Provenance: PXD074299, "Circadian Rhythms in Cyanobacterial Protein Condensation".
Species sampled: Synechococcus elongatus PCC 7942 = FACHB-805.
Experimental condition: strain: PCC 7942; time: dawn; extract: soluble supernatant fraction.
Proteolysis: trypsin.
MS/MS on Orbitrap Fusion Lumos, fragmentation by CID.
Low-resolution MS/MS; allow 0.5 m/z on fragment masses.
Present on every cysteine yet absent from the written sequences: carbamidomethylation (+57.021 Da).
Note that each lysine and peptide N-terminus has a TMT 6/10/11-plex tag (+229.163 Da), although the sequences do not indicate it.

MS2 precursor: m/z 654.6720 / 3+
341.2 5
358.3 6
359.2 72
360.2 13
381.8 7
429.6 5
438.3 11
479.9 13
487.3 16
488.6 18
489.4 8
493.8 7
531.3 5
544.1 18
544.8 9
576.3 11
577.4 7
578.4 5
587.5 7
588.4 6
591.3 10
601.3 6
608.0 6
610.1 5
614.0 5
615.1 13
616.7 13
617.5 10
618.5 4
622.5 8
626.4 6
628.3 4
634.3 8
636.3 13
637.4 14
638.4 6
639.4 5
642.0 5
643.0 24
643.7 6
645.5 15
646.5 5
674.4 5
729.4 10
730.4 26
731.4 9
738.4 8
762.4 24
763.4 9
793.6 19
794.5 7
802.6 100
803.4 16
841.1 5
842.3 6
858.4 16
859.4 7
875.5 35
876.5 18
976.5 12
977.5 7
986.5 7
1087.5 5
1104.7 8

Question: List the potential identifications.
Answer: FQAWLTQQDQQPSR
Estimated probability: 99%
Other candidates: none found

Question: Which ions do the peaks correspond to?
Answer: 359.2 [y3 +PSR]; 487.3 [y4 +Q]; 730.4 [y6 +DQ]; 858.4 [y7 +Q]; 429.6 [y7^2]; 986.5 [y8 +Q]; 493.8 [y8^2]; 1087.5 [y9 +T]; 576.3 [b3 +FQA]; 762.4 [b4 +W]; 875.5 [b5 +L]; 976.5 [b6 +T]; 1104.7 [b7 +Q]; 616.7 [b8^2 +Q]; 674.4 [b9^2 +D]; 738.4 [b10^2 +Q]; 802.6 [b11^2 +Q]; 341.2 [y3-H2O]; 544.1 [y9^2 or b7-H2O^2]; 729.4 [y12^2 or b10-H2O^2]; 793.6 [y13^2 or b11-H2O^2]; 360.2 [y3 iso1]; 731.4 [y6 iso1]; 763.4 [b4 iso1]; 859.4 [y7 iso1]; 876.5 [b5 iso1]; 977.5 [b6 iso1]

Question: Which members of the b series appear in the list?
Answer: b3, b4, b5, b6, b7, b8, b9, b10 and b11.